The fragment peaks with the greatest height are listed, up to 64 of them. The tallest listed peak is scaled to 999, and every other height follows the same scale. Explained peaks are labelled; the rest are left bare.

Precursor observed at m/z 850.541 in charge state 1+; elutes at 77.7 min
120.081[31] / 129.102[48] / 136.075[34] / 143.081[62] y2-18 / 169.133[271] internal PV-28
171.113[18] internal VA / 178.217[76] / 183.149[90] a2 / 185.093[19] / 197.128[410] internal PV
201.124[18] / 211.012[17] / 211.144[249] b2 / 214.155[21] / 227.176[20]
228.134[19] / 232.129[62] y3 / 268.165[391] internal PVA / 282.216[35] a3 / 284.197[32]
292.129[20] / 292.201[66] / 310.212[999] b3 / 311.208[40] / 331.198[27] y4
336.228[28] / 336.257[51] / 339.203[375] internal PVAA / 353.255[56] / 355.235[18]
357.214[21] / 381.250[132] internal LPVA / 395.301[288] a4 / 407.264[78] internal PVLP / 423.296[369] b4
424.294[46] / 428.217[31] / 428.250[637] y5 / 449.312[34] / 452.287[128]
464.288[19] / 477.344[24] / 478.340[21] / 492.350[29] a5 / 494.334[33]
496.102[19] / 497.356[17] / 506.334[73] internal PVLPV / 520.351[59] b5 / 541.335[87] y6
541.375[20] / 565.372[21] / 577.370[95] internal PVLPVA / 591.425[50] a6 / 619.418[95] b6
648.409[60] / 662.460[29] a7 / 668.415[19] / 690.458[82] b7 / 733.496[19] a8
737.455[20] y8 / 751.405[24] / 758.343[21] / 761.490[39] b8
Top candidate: LPVLPVAAA, 99%
Explained intensity: 82% | Bonds covered: 8 of 8 | Source protein: Endonuclease G, mitochondrial (ENDOG, Q14249) | Protein positions: 40-48 | Organism: Homo sapiens | Neutral mass: 849.534 Da | Order taken from the database: none

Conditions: Derived from Homo sapiens. Experimental condition: extract: HLA-I bound peptides (immunoprecipitation). Digestion: none; peptides measured without protease treatment. The instrument was Orbitrap Fusion Lumos, and the fragmentation method was HCD.